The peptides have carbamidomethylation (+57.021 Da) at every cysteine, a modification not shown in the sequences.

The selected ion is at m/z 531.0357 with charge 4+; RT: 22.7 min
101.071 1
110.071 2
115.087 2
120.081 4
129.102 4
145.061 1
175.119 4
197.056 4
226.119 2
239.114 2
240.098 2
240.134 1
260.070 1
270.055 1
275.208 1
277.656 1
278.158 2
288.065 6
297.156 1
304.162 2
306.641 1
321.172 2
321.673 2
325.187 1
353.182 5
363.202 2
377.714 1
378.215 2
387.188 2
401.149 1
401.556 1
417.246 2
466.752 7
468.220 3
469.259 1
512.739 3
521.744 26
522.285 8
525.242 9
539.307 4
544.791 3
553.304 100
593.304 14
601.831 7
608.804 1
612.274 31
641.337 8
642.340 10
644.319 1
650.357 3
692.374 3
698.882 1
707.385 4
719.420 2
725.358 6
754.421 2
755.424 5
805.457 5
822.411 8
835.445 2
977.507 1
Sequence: unknown

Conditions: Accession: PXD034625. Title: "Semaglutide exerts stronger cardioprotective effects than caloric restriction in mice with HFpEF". This one is from Mus musculus. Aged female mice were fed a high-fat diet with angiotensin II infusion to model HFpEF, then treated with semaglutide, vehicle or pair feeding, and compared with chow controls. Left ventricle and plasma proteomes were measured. Sample details: material: blood plasma. Protein digestion was performed with trypsin. Fragmentation was done with HCD.